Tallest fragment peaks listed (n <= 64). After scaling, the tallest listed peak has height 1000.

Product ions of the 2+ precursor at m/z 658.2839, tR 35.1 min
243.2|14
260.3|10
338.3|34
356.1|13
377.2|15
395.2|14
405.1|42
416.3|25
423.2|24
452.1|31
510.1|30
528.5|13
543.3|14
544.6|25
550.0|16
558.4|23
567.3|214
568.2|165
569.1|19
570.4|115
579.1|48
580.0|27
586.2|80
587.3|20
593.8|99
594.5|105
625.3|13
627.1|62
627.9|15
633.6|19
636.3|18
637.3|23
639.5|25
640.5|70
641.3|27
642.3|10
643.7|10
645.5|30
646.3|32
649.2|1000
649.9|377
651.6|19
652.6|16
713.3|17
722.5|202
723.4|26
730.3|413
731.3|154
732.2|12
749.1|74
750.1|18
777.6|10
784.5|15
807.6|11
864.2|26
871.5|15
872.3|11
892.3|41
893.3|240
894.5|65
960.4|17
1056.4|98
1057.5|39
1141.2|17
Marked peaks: [(338.3, "y2 +YR"), (452.1, "y3 +N"), (567.3, "y4 +N(deam)"), (730.3, "y5 +Y"), (893.3, "y6 +Y"), (1056.4, "y7 +Y"), (579.1, "y8(2+) +T"), (423.2, "b4"), (586.2, "b5 +Y"), (749.1, "b6 +Y"), (864.2, "b7 +N(deam)"), (570.4, "y8-18(2+)"), (405.1, "b4-18"), (649.2, "parent-18(2+)"), (587.3, "b5 13C"), (750.1, "b6 13C"), (894.5, "y6 13C"), (1057.5, "y7 13C")]
Proposed peptide: TGTYYYN(deam)NYR, 0.95
Mods: deamidation on N7
Calculated monoisotopic mass: 1314.5517 Da
Protein: Lyzozyme M1 (1,4-beta-N-acetylmuramidase), GH25 family (SAMN02745229_03251, A0A1M6BYF4)
Residues: 238-247
Neutral mass: 1314.553 Da
Residues whose order the peaks leave open: T1-G2, Y9-R10

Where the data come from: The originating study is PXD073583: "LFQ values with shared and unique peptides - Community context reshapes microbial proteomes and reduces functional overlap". Sample details: medium: YCFA medium. Digestion enzyme: trypsin. Fragmentation mode: CID. Fragment masses are of low resolution, good to about 0.5 m/z.